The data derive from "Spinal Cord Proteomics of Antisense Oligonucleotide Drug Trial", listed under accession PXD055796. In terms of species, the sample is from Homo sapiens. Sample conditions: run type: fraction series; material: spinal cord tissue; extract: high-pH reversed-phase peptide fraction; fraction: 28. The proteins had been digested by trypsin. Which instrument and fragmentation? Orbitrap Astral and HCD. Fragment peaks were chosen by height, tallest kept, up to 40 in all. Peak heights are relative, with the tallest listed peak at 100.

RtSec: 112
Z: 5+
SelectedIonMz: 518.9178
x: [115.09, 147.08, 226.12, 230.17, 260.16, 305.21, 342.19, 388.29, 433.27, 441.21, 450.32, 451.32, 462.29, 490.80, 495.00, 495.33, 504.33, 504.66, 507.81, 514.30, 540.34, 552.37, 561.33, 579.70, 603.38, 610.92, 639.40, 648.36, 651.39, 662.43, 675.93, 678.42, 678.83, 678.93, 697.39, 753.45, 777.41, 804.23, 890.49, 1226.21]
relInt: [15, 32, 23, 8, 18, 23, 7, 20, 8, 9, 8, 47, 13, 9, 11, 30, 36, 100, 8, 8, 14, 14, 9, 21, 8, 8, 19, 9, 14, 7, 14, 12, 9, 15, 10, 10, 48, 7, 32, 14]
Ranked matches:
1. [TMTpro]-K[TMTpro]ADGVK[TMTpro]PQTNSTK[TMTpro] [0.99]
Modifications: a TMTpro tag on the N-terminus, a TMTpro tag on K1, a TMTpro tag on K6 and a TMTpro tag on K13 | Molecular formula: C89[13C]28H200N22[15N]8O33 | Explained intensity: 40% | Bonds covered: 9 of 12 | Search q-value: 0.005 | Protein match: Calcium/calmodulin-dependent protein kinase type II subunit beta (CAMK2B, Q13554) | Position in protein: 348-360 | Taxon: Homo sapiens | Measured neutral mass: 2589.553 Da | Order not shown by the fragments: K1-D3, P7-Q8
Matched peaks:
b6^3+: 504.66
y1: 451.32
tag ion: 305.21
b8^3+: 579.70
y3: 639.40
y2: 552.37
b5^2+: 540.34
b10^3+: 651.39
b3^2+: 462.29
y4: 753.45
internal PQTN: 441.21
b4^2+: 490.80